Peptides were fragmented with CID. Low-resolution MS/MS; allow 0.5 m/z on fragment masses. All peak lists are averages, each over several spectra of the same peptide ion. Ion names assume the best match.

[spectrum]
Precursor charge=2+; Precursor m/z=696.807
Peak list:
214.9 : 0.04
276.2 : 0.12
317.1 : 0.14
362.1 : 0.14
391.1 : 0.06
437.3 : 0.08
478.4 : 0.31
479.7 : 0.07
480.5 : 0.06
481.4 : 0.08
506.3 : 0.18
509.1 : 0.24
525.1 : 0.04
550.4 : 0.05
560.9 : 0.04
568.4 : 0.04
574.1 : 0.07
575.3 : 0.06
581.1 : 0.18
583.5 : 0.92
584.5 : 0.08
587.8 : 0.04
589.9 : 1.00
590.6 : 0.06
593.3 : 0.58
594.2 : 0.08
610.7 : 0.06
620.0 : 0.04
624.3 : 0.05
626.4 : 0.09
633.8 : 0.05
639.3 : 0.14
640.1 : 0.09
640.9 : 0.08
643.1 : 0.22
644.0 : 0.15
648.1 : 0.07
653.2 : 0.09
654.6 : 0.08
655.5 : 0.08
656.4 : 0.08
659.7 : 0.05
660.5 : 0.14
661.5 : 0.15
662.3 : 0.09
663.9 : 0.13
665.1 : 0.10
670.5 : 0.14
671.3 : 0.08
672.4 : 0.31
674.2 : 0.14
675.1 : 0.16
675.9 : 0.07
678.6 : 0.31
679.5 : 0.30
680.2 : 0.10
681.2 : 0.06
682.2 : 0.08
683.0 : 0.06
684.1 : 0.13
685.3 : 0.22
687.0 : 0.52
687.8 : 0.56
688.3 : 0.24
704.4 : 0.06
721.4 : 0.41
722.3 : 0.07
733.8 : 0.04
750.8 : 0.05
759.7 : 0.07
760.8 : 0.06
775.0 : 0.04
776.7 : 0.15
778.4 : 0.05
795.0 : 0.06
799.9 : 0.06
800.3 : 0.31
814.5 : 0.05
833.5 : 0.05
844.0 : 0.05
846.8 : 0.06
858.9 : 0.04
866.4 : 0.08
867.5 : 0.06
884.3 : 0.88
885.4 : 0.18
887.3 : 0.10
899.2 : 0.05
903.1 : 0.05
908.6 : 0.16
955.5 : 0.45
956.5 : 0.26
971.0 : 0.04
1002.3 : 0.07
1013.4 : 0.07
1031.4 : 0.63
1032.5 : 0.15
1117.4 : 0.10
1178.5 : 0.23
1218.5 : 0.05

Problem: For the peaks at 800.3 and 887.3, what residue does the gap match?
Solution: For a gap of 87.0, the match is serine (S), with residue mass 87.0.

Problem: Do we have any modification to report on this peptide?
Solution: No, there is none to report.

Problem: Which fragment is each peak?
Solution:
ion	m/z
y2 +TR	276.2
y3 +D	391.1
y4 +D	506.3
y5 +S	593.3
y6 +Q	721.4
y7 +Y	884.3
y8 +F	1031.4
y9 +F	1178.5
y9(2+)	589.9
y10(2+) +V	639.3
b3 +DVF	362.1
b4 +F	509.1
b5 +Y	672.4
b6 +Q	800.3
b7 +S	887.3
b8 +D	1002.3
b9 +D	1117.4
b10 +T	1218.5
y7-18	866.4
y8-18	1013.4
precursor-18(2+)	687.8
y5 isotope	594.2
y6 isotope	722.3
y7 isotope	885.4
y8 isotope	1032.5

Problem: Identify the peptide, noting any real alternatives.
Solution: DVFFYQSDDTR
Posterior probability: 99%

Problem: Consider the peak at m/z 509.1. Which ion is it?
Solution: You are looking at b4 at m/z 509.1, which corresponds to the first 4 residues (DVFF), charge 1+.

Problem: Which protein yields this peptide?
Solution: Tubulin gamma chain (gtb1, P25295), residues 49 to 59.